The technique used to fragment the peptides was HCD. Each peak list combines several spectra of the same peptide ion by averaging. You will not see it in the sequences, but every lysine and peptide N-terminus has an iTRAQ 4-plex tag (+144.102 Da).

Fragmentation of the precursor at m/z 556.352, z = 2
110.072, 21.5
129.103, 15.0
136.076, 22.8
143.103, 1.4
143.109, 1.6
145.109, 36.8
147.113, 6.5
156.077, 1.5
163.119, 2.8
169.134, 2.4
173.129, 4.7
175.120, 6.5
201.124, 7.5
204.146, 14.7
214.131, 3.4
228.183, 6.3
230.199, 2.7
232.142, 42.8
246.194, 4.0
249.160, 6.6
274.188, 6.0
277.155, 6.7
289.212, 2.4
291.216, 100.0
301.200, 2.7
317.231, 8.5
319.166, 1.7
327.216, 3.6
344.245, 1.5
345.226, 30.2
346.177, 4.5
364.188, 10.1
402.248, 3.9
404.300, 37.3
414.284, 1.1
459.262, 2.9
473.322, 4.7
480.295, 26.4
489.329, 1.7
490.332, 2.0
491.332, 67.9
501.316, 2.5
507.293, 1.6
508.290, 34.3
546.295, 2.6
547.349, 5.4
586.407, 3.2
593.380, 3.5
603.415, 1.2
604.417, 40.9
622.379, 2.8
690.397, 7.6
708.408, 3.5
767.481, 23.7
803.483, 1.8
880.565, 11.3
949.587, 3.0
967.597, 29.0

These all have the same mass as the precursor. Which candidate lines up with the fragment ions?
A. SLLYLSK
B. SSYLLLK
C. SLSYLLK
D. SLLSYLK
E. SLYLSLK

Answer: E
Matched b and y ions by option: 6 for A, 6 for B, 7 for C, 7 for D and 10 for E.

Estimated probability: 99%
Annotation:
ion	m/z
immonium Y	136.076
tag ion	145.109
int(LS-28)	173.129
int(LS)	201.124
a1	204.146
b1	232.142
int(LY-28)	249.160
y1-17	274.188
int(LY)	277.155
y1	291.216
a2	317.231
b2-18	327.216
b2	345.226
int(YLS-18)	346.177
int(YLS)	364.188
y2	404.300
y3-18	473.322
a3	480.295
y3	491.332
b3	508.290
p-18(2+)	547.349
y4-18	586.407
y4	604.417
b5-18	690.397
b5	708.408
y5	767.481
b6-18	803.483
y6	880.565